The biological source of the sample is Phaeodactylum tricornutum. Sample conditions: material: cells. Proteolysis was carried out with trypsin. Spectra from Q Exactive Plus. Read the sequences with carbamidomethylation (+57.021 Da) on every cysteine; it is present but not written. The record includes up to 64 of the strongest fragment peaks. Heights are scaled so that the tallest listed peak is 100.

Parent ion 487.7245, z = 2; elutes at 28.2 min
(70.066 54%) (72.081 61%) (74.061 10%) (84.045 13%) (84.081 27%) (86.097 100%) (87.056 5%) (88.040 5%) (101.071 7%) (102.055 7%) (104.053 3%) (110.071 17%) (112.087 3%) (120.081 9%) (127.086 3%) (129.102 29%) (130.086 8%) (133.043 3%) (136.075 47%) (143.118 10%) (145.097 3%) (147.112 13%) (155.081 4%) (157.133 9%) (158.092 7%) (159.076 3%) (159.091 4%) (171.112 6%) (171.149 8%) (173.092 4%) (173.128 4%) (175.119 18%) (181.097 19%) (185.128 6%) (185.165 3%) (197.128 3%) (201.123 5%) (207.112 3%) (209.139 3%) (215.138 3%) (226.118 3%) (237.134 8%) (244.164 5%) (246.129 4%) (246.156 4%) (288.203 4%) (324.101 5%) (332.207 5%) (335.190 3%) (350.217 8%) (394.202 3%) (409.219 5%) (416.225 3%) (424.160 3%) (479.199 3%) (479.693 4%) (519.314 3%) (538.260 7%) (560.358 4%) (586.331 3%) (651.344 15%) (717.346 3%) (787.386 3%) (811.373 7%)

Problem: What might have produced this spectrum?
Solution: YCIEYAR, probability 99%

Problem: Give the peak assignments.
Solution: Imm-E-H2O at 84.045, Imm-L/I at 86.097, Imm-E at 102.055, Imm-R-NH3 at 112.087, Imm-C(cam) at 133.043, Imm-Y at 136.075, y1-NH3+ at 158.092, y1+ at 175.119, y2+ at 246.156, b2+ at 324.101, y3+ at 409.219, y4+ at 538.260, y5+ at 651.344, y6+ at 811.373